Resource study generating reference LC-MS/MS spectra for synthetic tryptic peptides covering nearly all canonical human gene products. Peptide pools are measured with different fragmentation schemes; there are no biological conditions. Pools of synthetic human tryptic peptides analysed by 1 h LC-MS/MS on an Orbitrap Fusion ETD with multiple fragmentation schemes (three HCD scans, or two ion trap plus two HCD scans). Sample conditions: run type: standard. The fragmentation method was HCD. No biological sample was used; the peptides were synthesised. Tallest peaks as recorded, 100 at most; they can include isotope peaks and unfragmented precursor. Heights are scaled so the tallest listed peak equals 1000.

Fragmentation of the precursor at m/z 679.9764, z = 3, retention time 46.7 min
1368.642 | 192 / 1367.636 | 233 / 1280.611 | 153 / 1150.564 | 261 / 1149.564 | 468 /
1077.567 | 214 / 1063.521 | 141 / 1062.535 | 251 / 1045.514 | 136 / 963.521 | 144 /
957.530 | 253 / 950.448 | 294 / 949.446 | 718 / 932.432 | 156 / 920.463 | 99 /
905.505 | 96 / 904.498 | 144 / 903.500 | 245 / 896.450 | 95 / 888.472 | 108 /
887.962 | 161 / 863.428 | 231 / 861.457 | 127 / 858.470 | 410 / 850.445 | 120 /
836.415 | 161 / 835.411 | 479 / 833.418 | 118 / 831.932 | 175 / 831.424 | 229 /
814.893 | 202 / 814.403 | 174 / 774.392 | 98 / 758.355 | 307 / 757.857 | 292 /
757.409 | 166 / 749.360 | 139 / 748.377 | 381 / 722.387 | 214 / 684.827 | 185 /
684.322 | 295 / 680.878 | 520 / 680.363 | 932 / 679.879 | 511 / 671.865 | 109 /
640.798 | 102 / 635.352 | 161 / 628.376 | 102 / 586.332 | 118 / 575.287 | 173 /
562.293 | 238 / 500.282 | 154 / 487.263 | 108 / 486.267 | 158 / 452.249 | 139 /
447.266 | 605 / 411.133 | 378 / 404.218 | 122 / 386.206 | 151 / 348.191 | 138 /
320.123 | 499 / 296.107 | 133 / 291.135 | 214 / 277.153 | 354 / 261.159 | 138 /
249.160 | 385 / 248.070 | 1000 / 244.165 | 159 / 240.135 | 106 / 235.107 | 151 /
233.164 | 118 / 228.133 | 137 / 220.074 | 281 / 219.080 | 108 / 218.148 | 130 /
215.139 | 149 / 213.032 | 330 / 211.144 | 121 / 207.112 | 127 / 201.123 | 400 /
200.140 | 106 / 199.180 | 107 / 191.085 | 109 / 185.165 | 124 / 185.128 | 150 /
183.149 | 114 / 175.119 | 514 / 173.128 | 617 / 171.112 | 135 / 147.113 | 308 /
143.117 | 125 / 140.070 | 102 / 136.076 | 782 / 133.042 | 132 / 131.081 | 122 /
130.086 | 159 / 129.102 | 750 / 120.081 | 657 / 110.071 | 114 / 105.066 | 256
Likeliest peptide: SC(cam)YLFSMSLNSWDGSKR
Match confidence: almost certain
Modified residues: carbamidomethylation on C2
Chemical formula: C88H132N24O28S2
Calculated monoisotopic mass: 2036.9084 Da
Precursor mass error: -0.5 ppm
Matched intensity: 41%
Bonds covered: 13 of 16
Marked peaks:
175.12: y1
447.27: y4
562.29: y5
748.38: y6
835.41: y7
949.45: y8
1062.54: y9
1149.56: y10
575.29: y10(2+)
1280.61: y11
640.80: y11(2+)
1367.64: y12
684.32: y12(2+)
757.86: y13(2+)
814.40: y14(2+)
248.07: b2
411.13: b3
932.43: y8-NH3
1045.51: y9-NH3
220.07: a2
348.19: int(LFS)
120.08: Imm-F
133.04: Imm-C(cam)
136.08: Imm-Y
684.83: y12(2+) M+1
758.36: y13(2+) M+1
836.42: y7 M+1
950.45: y8 M+1
1150.56: y10 M+1
1368.64: y12 M+1